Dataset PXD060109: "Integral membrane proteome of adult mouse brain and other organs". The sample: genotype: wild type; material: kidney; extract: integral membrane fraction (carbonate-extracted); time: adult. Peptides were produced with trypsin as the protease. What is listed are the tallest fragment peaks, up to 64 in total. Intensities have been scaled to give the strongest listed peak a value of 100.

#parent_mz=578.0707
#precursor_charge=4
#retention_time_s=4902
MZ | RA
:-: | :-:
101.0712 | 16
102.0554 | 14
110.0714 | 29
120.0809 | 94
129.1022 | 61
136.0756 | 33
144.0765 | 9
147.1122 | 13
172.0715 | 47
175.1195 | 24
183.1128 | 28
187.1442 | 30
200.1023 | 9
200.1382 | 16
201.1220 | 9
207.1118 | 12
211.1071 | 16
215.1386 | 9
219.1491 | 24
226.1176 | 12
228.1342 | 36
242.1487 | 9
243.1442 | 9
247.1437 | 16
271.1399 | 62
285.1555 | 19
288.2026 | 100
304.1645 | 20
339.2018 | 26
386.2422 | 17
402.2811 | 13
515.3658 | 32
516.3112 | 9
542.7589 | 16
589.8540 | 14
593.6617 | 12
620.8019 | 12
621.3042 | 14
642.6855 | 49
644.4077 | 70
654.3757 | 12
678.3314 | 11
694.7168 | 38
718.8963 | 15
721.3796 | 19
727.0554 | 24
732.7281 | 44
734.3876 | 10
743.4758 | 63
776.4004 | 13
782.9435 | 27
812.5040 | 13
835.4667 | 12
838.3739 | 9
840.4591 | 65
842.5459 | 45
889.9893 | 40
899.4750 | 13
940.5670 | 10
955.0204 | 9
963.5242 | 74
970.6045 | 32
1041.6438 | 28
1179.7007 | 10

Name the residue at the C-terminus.
It is lysine (K).

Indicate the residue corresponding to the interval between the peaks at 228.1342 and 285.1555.
Delta = 57.0213; match: glycine (G) (residue mass 57.0215).

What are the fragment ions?
mz,ion
147.1122,y_1
402.2811,y_3
515.3658,y_4
644.4077,y_5
743.4758,y_6
842.5459,y_7
970.6045,y_8
1041.6438,y_9
589.8540,y_10++
654.3757,y_11++
718.8963,y_12++
782.9435,y_13++
840.4591,y_14++
889.9893,y_15++
593.6617,y_15+++
963.5242,y_16++
642.6855,y_16+++
694.7168,y_18+++
732.7281,y_19+++
228.1342,b_2
285.1555,b_3
129.1022,y_1-H2O
955.0204,y_16-NH3++
211.1071,b_2-NH3
200.1382,a_2
144.0765,int. NG-CO
172.0715,int. NG
200.1023,int. AQ
219.1491,int. VF-CO
247.1437,int. VF
271.1399,int. NGV
304.1645,int. GVF
101.0712,Imm-Q
102.0554,Imm-E
110.0714,Imm-H
120.0809,Imm-F

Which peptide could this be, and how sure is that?
- INGVFVDKEEHAQVVELVRK, 99%

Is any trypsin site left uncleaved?
Missed after K8 and R19; count 2.

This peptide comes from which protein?
Na(+)/H(+) exchange regulatory cofactor NHE-RF3 (Pdzk1, Q9JIL4), residues 58 to 77.

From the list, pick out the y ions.
y1, y3, y4, y5, y6, y7, y8, y9, y10, y11, y12, y13, y14, y15, y16, y18 and y19.

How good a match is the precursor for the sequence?
We calculate m/z 578.0708, so the error is -0.1 ppm.